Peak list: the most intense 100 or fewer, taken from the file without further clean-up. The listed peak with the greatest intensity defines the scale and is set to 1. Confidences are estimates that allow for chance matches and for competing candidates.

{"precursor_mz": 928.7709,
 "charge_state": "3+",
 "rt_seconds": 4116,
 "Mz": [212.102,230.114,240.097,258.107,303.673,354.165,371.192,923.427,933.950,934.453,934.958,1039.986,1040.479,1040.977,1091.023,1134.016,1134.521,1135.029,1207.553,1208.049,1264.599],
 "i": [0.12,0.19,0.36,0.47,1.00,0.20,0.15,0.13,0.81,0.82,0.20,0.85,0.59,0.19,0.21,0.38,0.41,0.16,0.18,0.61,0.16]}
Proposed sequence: QEIFSTPDHQFEYSVSMTTRPQR (0.60)
Ions assigned:
230.114,a2
240.097,b2-H2O
258.107,b2
354.165,b3-NH3
371.192,b3
933.950,y15++
934.453,y15++ iso1
934.958,y15++ iso2
1039.986,y17++
1040.479,y17++ iso1
1040.977,y17++ iso2
1134.016,y19++
1134.521,y19++ iso1
1135.029,y19++ iso2
1207.553,y20++

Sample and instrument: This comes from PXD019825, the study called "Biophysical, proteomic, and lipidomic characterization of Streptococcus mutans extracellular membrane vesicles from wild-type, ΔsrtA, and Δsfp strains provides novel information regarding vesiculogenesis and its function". Derived from Streptococcus mutans serotype C. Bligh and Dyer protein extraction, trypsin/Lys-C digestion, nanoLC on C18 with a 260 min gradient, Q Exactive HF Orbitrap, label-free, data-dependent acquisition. Conditions of this sample: material: cytoplasmic membrane; medium: Terleckyj defined medium; genotype: wild type. Protease for the digest: trypsin. MS instrument: Q Exactive HF.